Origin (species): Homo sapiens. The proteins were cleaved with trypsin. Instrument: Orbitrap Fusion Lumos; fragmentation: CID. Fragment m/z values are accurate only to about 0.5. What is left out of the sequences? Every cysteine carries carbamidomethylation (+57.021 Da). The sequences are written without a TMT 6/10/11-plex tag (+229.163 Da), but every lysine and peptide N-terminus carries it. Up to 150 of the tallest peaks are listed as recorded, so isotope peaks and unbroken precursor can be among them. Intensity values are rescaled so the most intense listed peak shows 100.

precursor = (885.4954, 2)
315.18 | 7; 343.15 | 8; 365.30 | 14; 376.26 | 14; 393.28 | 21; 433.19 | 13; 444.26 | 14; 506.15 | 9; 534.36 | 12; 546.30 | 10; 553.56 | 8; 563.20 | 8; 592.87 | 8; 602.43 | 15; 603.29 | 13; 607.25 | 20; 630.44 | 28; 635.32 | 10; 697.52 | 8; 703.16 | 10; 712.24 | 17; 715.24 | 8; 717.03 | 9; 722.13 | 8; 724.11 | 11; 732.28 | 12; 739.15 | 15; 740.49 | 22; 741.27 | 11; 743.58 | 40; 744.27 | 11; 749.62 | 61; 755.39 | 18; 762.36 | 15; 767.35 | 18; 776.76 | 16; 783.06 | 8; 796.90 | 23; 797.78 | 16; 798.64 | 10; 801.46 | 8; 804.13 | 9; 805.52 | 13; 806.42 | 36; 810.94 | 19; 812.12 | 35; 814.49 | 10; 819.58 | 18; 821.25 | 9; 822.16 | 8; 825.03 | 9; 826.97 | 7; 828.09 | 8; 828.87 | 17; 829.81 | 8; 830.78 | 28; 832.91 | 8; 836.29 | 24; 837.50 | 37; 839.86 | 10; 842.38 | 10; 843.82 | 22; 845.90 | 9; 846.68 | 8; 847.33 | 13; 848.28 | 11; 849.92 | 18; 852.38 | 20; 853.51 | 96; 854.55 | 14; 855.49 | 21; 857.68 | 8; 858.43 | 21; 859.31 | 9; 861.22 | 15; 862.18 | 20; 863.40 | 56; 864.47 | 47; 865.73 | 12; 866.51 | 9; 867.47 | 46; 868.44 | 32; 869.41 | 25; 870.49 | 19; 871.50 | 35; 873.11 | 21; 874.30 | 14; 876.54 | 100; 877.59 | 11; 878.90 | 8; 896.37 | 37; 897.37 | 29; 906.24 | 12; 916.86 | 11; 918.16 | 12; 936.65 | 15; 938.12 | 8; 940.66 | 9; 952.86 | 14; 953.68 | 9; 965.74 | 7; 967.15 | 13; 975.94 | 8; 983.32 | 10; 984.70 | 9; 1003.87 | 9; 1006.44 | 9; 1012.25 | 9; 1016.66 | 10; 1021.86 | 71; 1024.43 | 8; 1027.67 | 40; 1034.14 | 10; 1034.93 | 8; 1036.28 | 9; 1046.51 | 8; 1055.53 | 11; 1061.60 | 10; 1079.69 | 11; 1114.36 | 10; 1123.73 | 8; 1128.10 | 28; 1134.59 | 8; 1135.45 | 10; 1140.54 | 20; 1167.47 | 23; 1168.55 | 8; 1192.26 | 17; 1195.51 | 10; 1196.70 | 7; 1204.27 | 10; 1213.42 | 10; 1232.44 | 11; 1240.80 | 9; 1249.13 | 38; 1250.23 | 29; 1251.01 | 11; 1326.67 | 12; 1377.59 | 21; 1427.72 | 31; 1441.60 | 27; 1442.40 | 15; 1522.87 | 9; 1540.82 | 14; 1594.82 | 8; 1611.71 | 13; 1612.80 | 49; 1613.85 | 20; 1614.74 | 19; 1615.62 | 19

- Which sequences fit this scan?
  ITWLYDNTTGK [99%]

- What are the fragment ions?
  a1 315.18
y1 376.26
b2 444.26
y3 534.36
a3 602.43
b3 630.44
y4 635.32
b4 743.58
y5 749.62
parent-H2O(2+) 876.54
b6 1021.86
y7 1027.67
y8-NH3 1123.73
y8 1140.54
y9 1326.67
y10 1427.72